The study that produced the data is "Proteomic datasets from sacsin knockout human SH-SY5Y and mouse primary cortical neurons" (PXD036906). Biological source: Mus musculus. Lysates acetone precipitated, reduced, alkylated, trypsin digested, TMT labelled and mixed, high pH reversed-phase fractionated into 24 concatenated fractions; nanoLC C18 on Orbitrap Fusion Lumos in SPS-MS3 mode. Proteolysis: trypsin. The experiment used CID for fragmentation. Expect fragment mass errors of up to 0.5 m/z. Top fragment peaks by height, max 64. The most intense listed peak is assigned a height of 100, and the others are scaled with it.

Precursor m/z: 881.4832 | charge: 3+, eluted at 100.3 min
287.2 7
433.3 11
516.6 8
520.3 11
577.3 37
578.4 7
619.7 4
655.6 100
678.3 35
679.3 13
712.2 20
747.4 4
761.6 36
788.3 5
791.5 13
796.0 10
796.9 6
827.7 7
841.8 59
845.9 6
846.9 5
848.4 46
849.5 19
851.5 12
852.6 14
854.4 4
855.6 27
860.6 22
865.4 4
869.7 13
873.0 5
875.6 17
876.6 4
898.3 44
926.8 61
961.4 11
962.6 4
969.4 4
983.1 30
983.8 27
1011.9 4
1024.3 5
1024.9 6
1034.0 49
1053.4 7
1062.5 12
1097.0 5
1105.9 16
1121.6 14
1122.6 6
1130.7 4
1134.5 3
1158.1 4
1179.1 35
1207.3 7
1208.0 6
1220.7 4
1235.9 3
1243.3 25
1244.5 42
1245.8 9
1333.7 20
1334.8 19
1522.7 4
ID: (+229.16)-GPPPARPEYDLVC(+57.02)IGLTGSGK(+229.16) (confidence 0.99)
Modified residues: a TMT 6/10/11-plex tag on the N-terminus, carbamidomethylation on C13 and a TMT 6/10/11-plex tag on K21; Error: -1.0 ppm; Matched intensity: 70%; Bonds covered: 12 of 20; Protein match: ADP-ribosylation factor-like protein 15 (Arl15, Q8BGR6); Organism: Mus musculus; Measured neutral mass: 2641.428 Da
Annotation: {"655.6": "b10 2+", "926.8": "b15 2+", "841.8": "b13 2+", "1034.0": "b17 2+", "848.4": "y7", "898.3": "b14 2+", "577.3": "y4", "761.6": "b12 2+", "1179.1": "y20 2+", "678.3": "y5", "983.1": "b16 2+", "712.2": "b11 2+", "1333.7": "y11", "1334.8": "y11 iso1", "849.5": "y7 iso1", "875.6": "precursor-H2O 3+", "1105.9": "b19 2+", "1121.6": "y9", "791.5": "y6", "679.3": "y5 iso1", "1062.5": "b18 2+", "961.4": "y8", "520.3": "y3", "433.3": "y2", "287.2": "b1", "1122.6": "y9 iso1", "788.3": "b6-NH3", "962.6": "y8 iso1", "1220.7": "y10", "1134.5": "b20 2+"}